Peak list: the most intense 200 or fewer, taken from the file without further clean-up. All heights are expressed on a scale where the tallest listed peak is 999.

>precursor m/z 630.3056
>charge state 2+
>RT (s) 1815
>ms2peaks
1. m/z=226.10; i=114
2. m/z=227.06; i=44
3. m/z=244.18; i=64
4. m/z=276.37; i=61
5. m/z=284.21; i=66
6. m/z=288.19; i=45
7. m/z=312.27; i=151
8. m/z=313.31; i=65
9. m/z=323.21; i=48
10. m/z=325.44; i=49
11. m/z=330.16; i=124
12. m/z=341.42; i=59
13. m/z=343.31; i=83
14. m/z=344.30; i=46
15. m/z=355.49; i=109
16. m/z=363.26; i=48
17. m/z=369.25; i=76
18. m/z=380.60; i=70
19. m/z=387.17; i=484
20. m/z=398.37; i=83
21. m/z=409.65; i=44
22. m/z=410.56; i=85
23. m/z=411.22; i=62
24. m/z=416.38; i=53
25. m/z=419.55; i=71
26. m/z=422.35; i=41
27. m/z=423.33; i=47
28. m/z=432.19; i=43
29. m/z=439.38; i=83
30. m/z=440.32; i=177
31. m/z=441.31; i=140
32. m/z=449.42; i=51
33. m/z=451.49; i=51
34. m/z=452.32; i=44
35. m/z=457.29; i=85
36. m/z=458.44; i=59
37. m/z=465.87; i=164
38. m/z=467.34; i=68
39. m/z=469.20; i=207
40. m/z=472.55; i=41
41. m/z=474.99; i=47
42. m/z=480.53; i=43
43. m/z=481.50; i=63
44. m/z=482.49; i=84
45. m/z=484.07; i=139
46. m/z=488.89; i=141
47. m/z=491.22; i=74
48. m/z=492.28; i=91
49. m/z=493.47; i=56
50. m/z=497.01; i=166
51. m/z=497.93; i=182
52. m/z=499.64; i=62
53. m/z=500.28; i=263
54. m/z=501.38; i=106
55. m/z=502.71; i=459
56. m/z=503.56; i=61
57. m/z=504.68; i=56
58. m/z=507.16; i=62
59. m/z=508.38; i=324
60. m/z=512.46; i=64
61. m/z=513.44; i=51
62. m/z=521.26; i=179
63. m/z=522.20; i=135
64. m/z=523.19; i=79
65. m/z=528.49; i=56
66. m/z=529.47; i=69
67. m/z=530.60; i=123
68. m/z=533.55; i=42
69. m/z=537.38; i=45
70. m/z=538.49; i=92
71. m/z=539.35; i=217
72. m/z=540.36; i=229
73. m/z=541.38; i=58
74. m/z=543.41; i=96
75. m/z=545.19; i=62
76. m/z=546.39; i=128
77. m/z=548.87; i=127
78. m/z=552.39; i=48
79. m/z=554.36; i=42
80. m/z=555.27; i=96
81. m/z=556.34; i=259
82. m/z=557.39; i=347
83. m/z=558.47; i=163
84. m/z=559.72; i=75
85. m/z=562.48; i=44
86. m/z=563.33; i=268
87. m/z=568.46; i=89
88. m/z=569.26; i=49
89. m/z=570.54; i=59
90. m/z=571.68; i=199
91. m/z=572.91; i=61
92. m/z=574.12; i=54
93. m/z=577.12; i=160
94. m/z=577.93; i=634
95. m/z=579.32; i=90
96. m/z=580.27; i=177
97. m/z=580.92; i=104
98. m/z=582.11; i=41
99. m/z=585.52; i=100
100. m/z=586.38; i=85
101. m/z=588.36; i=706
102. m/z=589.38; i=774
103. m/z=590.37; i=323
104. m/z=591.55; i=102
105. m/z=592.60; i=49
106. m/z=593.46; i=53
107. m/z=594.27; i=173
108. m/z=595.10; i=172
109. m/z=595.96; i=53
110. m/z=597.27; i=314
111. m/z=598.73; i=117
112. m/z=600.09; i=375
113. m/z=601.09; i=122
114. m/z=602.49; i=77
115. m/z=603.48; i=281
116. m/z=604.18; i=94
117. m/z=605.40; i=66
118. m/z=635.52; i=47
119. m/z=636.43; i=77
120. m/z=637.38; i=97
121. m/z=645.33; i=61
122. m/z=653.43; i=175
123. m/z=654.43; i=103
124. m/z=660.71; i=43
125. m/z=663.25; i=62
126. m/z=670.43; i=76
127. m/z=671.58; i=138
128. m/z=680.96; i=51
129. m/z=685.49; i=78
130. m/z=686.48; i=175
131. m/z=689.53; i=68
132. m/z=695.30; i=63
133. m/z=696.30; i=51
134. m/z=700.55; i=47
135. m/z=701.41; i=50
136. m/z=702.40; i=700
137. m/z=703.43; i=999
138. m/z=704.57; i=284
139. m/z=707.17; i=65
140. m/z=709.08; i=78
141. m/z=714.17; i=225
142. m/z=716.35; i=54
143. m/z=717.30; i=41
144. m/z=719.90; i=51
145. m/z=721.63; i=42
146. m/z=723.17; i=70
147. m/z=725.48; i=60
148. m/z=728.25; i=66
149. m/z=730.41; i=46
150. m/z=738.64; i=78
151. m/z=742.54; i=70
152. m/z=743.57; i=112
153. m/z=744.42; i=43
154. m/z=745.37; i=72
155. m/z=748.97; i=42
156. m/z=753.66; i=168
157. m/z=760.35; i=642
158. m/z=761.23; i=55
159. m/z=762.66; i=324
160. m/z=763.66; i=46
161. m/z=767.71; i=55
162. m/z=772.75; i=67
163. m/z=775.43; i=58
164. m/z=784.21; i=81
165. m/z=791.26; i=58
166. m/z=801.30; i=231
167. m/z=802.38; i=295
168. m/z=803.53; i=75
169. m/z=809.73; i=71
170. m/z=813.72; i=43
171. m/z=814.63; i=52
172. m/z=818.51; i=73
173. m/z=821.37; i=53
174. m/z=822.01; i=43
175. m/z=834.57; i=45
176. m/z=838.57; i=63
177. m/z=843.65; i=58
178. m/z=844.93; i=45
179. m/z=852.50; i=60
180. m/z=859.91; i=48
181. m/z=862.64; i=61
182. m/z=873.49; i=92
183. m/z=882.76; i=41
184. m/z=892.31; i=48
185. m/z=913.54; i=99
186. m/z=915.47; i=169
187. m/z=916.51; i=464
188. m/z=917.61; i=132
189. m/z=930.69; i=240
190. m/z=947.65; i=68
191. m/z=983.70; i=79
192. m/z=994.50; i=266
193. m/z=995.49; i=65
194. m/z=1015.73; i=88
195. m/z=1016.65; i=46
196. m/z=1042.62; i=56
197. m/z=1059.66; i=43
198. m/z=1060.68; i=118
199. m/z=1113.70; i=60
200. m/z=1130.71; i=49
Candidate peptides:
1) (fo)-ATEGLYQANHK (confidence 0.70)
2) AT(fo)EGLYQANHK (confidence 0.15)
Source protein: Metabotropic glycine receptor (Gpr158, Q8C419) | Species: Mus musculus | Neutral mass: 1258.597 Da
Fragment matches under the best match: y2 = 284.21, b3 = 330.16, b4-H2O = 369.25, b4 = 387.17, y3 = 398.37, y8++ = 465.87, y4 = 469.20, b5 = 500.28, b5 13C = 501.38, b10++ = 557.39, y5-NH3 = 580.27, y10++ = 580.92, y5 = 597.27, b6-H2O = 645.33, b6 = 663.25, y6 = 760.35, y6 13C = 761.23, y7 = 873.49

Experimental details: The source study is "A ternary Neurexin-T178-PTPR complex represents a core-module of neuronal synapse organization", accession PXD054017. The study covers Mus musculus and Rattus norvegicus. Recorded for this sample: material: brain membrane fraction; treatment: affinity purification with anti-GBRG2; method: Orbitrap Elite, CID top10. Peptides were produced with trypsin as the protease. Fragment tolerance: 0.5 m/z.